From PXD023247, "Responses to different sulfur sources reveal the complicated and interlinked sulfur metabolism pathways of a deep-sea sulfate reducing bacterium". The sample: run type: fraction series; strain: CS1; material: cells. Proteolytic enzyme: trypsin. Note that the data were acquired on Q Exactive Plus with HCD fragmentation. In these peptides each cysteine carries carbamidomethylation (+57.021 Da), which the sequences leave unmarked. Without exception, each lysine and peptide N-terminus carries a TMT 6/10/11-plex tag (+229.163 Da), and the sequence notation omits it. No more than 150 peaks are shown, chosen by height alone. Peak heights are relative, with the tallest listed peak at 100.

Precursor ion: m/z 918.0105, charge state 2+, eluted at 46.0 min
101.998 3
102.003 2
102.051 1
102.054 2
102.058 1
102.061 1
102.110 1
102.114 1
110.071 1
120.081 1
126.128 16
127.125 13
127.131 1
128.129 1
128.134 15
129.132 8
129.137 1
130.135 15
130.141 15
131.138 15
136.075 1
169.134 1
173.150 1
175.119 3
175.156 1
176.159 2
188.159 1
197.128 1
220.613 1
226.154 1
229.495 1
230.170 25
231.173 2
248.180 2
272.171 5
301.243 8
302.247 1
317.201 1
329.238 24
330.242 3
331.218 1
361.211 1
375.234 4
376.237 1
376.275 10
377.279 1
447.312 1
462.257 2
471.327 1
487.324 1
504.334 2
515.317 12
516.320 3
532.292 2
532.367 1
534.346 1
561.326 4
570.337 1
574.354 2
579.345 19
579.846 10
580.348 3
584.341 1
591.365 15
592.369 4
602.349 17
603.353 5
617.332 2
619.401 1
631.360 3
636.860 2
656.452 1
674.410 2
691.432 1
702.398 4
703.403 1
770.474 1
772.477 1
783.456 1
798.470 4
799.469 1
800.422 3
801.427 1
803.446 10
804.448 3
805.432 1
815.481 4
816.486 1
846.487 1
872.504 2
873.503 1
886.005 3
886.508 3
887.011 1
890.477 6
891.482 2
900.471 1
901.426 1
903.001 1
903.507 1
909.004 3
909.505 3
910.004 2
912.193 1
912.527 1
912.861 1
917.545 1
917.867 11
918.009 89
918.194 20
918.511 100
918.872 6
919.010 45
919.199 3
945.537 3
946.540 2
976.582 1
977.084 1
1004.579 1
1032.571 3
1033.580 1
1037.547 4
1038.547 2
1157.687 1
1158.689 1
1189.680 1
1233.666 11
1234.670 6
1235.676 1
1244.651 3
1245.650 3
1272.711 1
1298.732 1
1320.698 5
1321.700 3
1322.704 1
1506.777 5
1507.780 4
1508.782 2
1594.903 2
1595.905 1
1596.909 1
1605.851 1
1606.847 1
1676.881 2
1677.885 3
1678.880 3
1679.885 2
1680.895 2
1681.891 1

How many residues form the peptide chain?
Residues: 12.

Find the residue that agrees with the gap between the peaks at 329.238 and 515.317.
Gap of 186.079 observed, consistent with residue mass 186.079 for tryptophan (W).

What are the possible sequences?
VWSPVFSPDSQK
Conf.: 99%

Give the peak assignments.
120.081 Imm-F, 126.128 reporter, 127.125 reporter, 127.131 reporter, 128.129 reporter, 128.134 reporter, 129.132 reporter, 129.137 reporter, 130.135 reporter, 130.141 reporter, 131.138 reporter, 169.134 int. PV-CO, 197.128 int. PV, 230.170 intact tag, 231.173 intact tag+i, 301.243 a1, 302.247 a1+i, 329.238 b1, 330.242 b1+i, 376.275 y1, 377.279 y1+i, 487.324 a2, 504.334 y2, 515.317 b2, 516.320 b2+i, 574.354 a3, 584.341 b3-H2O, 591.365 y3, 592.369 y3+i, 602.349 b3, 603.353 b3+i, 617.332 y9(2+), 770.474 a5, 798.470 b5, 799.469 b5+i, 803.446 y5, 804.448 y5+i, 890.477 y6, 891.482 y6+i, 909.004 precursor-H2O(2+), 909.505 precursor-H2O(2+)+i, 910.004 precursor-H2O(2+)+2i, 917.545 a6, 918.009 precursor(2+), 918.511 precursor(2+)+i, 919.010 precursor(2+)+2i, 945.537 b6, 946.540 b6+i, 1004.579 a7, 1032.571 b7, 1033.580 b7+i, 1037.547 y7, 1038.547 y7+i, 1233.666 y9, 1234.670 y9+i, 1235.676 y9+2i, 1244.651 b9, 1245.650 b9+i, 1320.698 y10, 1321.700 y10+i, 1322.704 y10+2i, 1506.777 y11, 1507.780 y11+i, 1508.782 y11+2i

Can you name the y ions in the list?
y1, y2, y3, y5, y6, y7, y9, y10 and y11.